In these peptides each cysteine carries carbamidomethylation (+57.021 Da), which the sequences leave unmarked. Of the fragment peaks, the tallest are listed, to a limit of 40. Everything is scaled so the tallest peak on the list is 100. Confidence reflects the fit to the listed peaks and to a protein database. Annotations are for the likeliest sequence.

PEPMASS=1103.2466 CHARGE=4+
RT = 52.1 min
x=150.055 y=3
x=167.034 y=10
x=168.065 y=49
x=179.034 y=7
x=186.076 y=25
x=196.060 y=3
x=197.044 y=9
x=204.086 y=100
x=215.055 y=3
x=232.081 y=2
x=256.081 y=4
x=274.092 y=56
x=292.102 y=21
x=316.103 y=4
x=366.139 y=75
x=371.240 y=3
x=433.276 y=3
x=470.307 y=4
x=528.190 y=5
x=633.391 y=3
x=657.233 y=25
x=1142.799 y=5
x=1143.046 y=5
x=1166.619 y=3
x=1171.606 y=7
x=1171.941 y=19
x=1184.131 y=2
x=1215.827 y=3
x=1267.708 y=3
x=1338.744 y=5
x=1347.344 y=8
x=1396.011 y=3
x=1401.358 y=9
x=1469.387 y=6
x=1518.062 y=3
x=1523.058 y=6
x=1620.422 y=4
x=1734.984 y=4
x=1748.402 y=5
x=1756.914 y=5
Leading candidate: not identified

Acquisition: Conditions of this sample: material: plasma. Digestion enzyme: trypsin. Note that fragmentation was by HCD.